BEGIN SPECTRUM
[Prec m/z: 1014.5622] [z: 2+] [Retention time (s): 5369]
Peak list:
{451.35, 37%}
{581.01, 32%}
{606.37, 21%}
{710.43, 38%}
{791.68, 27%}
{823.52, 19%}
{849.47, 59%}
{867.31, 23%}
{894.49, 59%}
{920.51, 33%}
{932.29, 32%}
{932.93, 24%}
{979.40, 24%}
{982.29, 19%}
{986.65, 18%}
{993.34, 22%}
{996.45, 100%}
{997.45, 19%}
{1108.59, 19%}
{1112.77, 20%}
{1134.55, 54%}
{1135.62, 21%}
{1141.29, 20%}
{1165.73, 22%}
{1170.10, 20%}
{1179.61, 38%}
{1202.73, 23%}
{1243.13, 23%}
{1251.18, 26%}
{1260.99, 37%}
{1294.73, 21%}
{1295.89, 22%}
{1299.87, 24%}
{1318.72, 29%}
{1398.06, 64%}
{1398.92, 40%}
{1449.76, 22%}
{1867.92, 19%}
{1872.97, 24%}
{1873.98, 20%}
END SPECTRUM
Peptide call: (+304.21)-MAVQDAVDALMQK(+304.21) - secure, 99%
Molecular formula: C75[13C]14H152N18[15N]4O26S2; Precursor error: +2.9 ppm; Bonds covered: 9 of 12; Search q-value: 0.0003; Protein match: Ran GTPase-activating protein 1 (RANGAP1, P46060); Taxon: Homo sapiens
Marked peaks: y1 = 451.35; y3 = 710.43; y4 = 823.52; y5 = 894.49; y7 = 1108.59; y8 = 1179.61; y9 = 1294.73; b3 = 606.37; b5 = 849.47; b6 = 920.51; b8 = 1134.55; b10 = 1318.72; b11 = 1449.76; b8 isotope = 1135.62

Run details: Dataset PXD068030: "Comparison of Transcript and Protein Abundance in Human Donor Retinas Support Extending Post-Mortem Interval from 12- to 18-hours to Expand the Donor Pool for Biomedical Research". Sample organism: Homo sapiens. Recorded for this sample: material: retina (macular punch inferior to fovea); mixed in multiplex: post-mortem interval 12 h and 18 h, 7 donors; fraction: high pH fraction 32% acetonitrile. Peptides were generated by digestion with trypsin. Tandem mass spectra were obtained on Orbitrap Eclipse by means of CID fragmentation. The fragment scans are low resolution (about ±0.5 m/z).